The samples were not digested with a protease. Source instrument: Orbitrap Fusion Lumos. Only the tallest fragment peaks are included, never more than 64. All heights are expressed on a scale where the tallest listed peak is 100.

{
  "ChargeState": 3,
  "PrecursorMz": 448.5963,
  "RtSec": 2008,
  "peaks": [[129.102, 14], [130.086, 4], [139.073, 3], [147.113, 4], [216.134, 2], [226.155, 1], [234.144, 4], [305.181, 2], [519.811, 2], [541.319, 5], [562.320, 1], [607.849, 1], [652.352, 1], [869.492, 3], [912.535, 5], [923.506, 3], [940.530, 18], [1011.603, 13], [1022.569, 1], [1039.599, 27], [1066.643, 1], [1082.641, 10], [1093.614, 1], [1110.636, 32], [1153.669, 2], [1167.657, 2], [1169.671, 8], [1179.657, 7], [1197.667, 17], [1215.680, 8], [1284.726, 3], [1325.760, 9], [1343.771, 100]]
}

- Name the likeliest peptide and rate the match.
  RIRDQLSAVASK
How sure: very strong

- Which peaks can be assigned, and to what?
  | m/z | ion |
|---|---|
| 1343.771 | prec |
| 1110.636 | b10 |
| 1039.599 | b9 |
| 940.530 | b8 |
| 1197.667 | b11 |
| 129.102 | y1-H2O |
| 1011.603 | a9 |
| 1082.641 | a10 |
| 1169.671 | y11-H2O |
| 1179.657 | b11-H2O |
| 541.319 | b4 |
| 912.535 | a8 |
| 234.144 | y2 |
| 147.113 | y1 |
| 130.086 | y1-NH3 |
| 869.492 | b7 |
| 923.506 | b8-NH3 |
| 216.134 | y2-H2O |
| 305.181 | y3 |
| 562.320 | y6 |
| 652.352 | b5-NH3 |
| 1093.614 | b10-NH3 |
| 1022.569 | b9-NH3 |